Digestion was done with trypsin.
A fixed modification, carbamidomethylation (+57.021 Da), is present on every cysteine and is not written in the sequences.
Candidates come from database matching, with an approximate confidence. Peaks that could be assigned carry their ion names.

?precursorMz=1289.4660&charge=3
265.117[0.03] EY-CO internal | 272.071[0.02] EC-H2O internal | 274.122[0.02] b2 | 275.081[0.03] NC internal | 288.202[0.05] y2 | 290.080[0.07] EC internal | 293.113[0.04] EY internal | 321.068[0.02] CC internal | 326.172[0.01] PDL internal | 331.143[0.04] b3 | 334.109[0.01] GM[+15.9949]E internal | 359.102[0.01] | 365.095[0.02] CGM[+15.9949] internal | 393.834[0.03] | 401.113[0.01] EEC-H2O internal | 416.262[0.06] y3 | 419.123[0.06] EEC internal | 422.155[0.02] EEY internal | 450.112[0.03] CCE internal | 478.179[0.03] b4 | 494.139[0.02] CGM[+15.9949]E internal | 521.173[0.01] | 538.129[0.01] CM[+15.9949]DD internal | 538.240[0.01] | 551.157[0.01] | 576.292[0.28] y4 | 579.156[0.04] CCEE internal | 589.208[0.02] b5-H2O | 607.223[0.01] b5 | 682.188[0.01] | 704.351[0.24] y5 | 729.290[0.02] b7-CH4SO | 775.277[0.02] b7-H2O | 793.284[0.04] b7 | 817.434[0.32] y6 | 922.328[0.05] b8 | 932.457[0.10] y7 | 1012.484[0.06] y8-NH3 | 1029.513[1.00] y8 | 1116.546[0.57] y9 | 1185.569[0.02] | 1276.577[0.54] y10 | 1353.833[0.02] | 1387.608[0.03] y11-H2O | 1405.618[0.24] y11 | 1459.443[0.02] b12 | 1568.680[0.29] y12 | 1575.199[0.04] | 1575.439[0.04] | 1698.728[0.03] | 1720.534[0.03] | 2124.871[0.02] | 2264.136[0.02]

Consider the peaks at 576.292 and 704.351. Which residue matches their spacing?
Gap of 128.059 observed, consistent with residue mass 128.059 for glutamine (Q).

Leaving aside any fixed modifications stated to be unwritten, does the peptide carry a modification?
Yes. Modification(s): oxidation on M4 and oxidation on M10.

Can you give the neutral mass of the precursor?
3865.376 Da [(m/z − 1.00728) × 3].

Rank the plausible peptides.
LCGM[+15.9949]EGEECM[+15.9949]DDFNCCEEYECSPDLQCQLR
Probability correct: 99%

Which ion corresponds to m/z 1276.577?
m/z 1276.577 is labelled y10, which refers to the last 10 residues (CSPDLQCQLR), charge 1+.

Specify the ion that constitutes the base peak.
The annotation at m/z 1029.513 is y8, which stands for the last 8 residues (PDLQCQLR), charge 1+.